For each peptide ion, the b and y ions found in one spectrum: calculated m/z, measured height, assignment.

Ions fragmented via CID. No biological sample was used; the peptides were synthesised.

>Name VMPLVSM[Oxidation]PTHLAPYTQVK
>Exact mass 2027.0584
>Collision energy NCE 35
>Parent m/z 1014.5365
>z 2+
m/z 374.240 I 1 ann y_3+
m/z 441.253 I 8 ann b_4+
m/z 475.287 I 8 ann y_4+
m/z 528.795 I 1 ann y_9++
m/z 540.321 I 8 ann b_5+
m/z 627.353 I 7 ann b_6+
m/z 627.846 I 5 ann y_11++
m/z 638.351 I 4 ann y_5+
m/z 735.404 I 84 ann y_6+
m/z 744.879 I 9 ann y_13++
m/z 774.389 I 24 ann b_7+
m/z 794.414 I 14 ann y_14++
m/z 806.441 I 40 ann y_7+
m/z 827.920 I 3 ann b_15++
m/z 871.442 I 2 ann b_8+
m/z 919.525 I 21 ann y_8+
m/z 941.484 I 17 ann b_17++
m/z 1056.584 I 11 ann y_9+
m/z 1109.548 I 7 ann b_10+
m/z 1222.632 I 25 ann b_11+
m/z 1254.684 I 96 ann y_11+
m/z 1293.669 I 100 ann b_12+
m/z 1390.722 I 1 ann b_13+
m/z 1488.752 I 28 ann y_13+
m/z 1553.786 I 4 ann b_14+
m/z 1587.820 I 7 ann y_14+
m/z 1700.904 I 2 ann y_15+
m/z 1782.892 I 1 ann b_16+
m/z 1797.957 I 3 ann y_16+
m/z 1881.960 I 2 ann b_17+
END

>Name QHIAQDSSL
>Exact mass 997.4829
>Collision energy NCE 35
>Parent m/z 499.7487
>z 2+
m/z 219.134 I 66 ann y_2+
m/z 225.627 I 1 ann b_4++
m/z 266.125 I 7 ann b_2+
m/z 306.166 I 20 ann y_3+
m/z 347.169 I 5 ann b_6++
m/z 379.209 I 24 ann b_3+
m/z 390.685 I 23 ann b_7++
m/z 421.193 I 37 ann y_4+
m/z 434.201 I 100 ann b_8++
m/z 435.719 I 3 ann y_8++
m/z 450.246 I 25 ann b_4+
m/z 549.251 I 23 ann y_5+
m/z 578.305 I 54 ann b_5+
m/z 620.289 I 24 ann y_6+
m/z 693.331 I 31 ann b_6+
m/z 733.373 I 11 ann y_7+
m/z 780.363 I 74 ann b_7+
m/z 867.396 I 63 ann b_8+
m/z 870.432 I 1 ann y_8+
END

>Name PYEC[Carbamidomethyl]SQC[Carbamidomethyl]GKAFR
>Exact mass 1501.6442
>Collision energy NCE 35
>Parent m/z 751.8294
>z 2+
m/z 261.123 I 26 ann b_2+
m/z 322.187 I 21 ann y_2+
m/z 390.166 I 37 ann b_3+
m/z 393.224 I 55 ann y_3+
m/z 433.719 I 1 ann y_7++
m/z 477.235 I 4 ann y_8++
m/z 521.319 I 11 ann y_4+
m/z 550.197 I 25 ann b_4+
m/z 557.250 I 30 ann y_9++
m/z 578.341 I 54 ann y_5+
m/z 591.239 I 1 ann b_10++
m/z 621.771 I 95 ann y_10++
m/z 637.229 I 7 ann b_5+
m/z 703.303 I 100 ann y_11++
m/z 738.372 I 67 ann y_6+
m/z 765.287 I 10 ann b_6+
m/z 866.430 I 38 ann y_7+
m/z 925.318 I 11 ann b_7+
m/z 953.462 I 80 ann y_8+
m/z 982.339 I 4 ann b_8+
m/z 1110.434 I 33 ann b_9+
m/z 1113.493 I 92 ann y_9+
m/z 1181.471 I 16 ann b_10+
m/z 1242.535 I 62 ann y_10+
m/z 1328.540 I 23 ann b_11+
m/z 1405.599 I 7 ann y_11+
END

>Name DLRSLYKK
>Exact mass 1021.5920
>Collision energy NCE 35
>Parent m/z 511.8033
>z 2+
m/z 147.113 I 4 ann y_1+
m/z 229.118 I 1 ann b_2+
m/z 275.208 I 3 ann y_2+
m/z 276.181 I 1 ann y_4++
m/z 293.171 I 1 ann b_5++
m/z 374.703 I 1 ann b_6++
m/z 385.219 I 2 ann b_3+
m/z 397.748 I 7 ann y_6++
m/z 438.271 I 5 ann y_3+
m/z 438.751 I 5 ann b_7++
m/z 454.290 I 100 ann y_7++
m/z 472.251 I 2 ann b_4+
m/z 551.355 I 1 ann y_4+
m/z 585.336 I 6 ann b_5+
m/z 638.387 I 3 ann y_5+
m/z 748.399 I 33 ann b_6+
m/z 794.488 I 3 ann y_6+
m/z 876.494 I 67 ann b_7+
END

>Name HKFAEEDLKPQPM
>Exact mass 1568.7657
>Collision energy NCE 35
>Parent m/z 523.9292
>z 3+
m/z 150.058 I 1 ann y_1+
m/z 207.118 I 1 ann b_3++
m/z 247.111 I 32 ann y_2+
m/z 266.161 I 1 ann b_2+
m/z 307.158 I 1 ann b_5++
m/z 357.204 I 1 ann y_6++
m/z 371.680 I 6 ann b_6++
m/z 375.170 I 1 ann y_3+
m/z 413.230 I 1 ann b_3+
m/z 429.193 I 14 ann b_7++
m/z 472.222 I 7 ann y_4+
m/z 479.239 I 2 ann y_8++
m/z 484.267 I 2 ann b_4+
m/z 485.735 I 9 ann b_8++
m/z 543.760 I 1 ann y_9++
m/z 549.783 I 5 ann b_9++
m/z 579.279 I 1 ann y_10++
m/z 598.309 I 7 ann b_10++
m/z 600.317 I 7 ann y_5+
m/z 613.309 I 3 ann b_5+
m/z 652.813 I 1 ann y_11++
m/z 662.338 I 100 ann b_11++
m/z 713.401 I 6 ann y_6+
m/z 716.861 I 2 ann y_12++
m/z 742.352 I 2 ann b_6+
m/z 828.428 I 6 ann y_7+
m/z 857.379 I 2 ann b_7+
m/z 957.471 I 2 ann y_8+
m/z 970.463 I 4 ann b_8+
m/z 1086.514 I 1 ann y_9+
m/z 1098.558 I 2 ann b_9+
m/z 1195.611 I 1 ann b_10+
END